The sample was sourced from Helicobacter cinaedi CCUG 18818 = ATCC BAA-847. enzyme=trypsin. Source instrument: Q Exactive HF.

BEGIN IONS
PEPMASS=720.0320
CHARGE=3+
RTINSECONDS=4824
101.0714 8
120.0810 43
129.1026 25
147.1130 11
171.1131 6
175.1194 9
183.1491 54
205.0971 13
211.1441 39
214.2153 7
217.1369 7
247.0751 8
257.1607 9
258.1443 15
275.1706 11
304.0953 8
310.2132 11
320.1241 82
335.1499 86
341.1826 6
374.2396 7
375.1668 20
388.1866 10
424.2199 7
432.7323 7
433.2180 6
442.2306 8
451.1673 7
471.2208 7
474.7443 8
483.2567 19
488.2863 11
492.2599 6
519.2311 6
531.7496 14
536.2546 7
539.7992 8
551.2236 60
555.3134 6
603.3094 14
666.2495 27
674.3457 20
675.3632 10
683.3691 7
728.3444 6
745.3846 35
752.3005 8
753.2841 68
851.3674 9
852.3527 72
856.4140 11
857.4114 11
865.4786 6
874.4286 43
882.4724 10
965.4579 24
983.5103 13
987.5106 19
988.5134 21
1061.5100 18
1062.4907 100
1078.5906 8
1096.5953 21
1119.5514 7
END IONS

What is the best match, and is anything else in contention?
TPDKLQQATLPIVSN[+0.9840]TDC[+57.0215]R, probability 99%

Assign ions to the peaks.
- immonium Q, 101.0714
- a2, 171.1131
- y1, 175.1194
- LP-CO internal, 183.1491
- LP internal, 211.1441
- PIV internal, 310.2132
- y2, 335.1499
- PDK internal, 341.1826
- b4-H2O, 424.2199
- b8-H2O^2, 432.7323
- b8-NH3^2, 433.2180
- b4, 442.2306
- b9-H2O^2, 483.2567
- b9^2, 492.2599
- y9^2, 531.7496
- b10-H2O^2, 539.7992
- y4, 551.2236
- b5, 555.3134
- y5, 666.2495
- b6, 683.3691
- y6, 753.2841
- y7, 852.3527
- b8, 882.4724
- b9, 983.5103
- y9, 1062.4907
- b10-H2O, 1078.5906
- b10, 1096.5953

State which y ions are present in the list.
y1, y2, y4, y5, y6, y7 and y9.

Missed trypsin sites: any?
Yes; the enzyme missed 1, after K4.

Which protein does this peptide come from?
Chymotrypsinogen B (P00767, Bos taurus), residues 151 to 169.